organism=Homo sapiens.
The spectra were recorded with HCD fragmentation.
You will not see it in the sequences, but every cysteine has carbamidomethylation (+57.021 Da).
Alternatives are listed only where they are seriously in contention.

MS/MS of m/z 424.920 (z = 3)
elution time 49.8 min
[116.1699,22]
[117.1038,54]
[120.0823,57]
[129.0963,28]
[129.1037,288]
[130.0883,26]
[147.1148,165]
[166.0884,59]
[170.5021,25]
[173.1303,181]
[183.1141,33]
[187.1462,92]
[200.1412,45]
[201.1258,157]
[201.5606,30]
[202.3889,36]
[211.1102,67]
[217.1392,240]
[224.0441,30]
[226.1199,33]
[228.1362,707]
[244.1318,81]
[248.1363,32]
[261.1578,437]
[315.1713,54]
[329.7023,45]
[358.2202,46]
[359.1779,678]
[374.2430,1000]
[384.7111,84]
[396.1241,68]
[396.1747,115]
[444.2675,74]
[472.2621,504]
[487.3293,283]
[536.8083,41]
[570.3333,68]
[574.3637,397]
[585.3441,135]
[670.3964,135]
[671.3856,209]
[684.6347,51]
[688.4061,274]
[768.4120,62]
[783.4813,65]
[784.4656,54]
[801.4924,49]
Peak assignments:
- 147.1148: y1 +K
- 261.1578: y2 +N
- 374.2430: y3 +I
- 487.3293: y4 +L
- 574.3637: y5 +S
- 688.4061: y6 +N
- 801.4924: y7 +L
- 228.1362: b2 +VQ
- 359.1779: b3 +M
- 472.2621: b4 +I
- 585.3441: b5 +L
- 129.1037: y1-H2O
- 130.0883: y1-NH3
- 244.1318: y2-NH3
- 670.3964: y6-H2O
- 671.3856: y6-NH3
- 783.4813: y7-H2O
- 784.4656: y7-NH3
- 211.1102: b2-NH3
- 768.4120: b7-H2O
- 200.1412: a2
- 444.2675: a4
- 173.1303: internal SL-CO
- 183.1141: internal SL-H2O
- 201.1258: internal SL
- 315.1713: internal LNS
- 358.2202: internal MIL
Peptide candidates:
1. VQMILNSLINK - 0.99
Modifications: none; Molecular formula: C56H101N15O16S; Matched intensity: 84%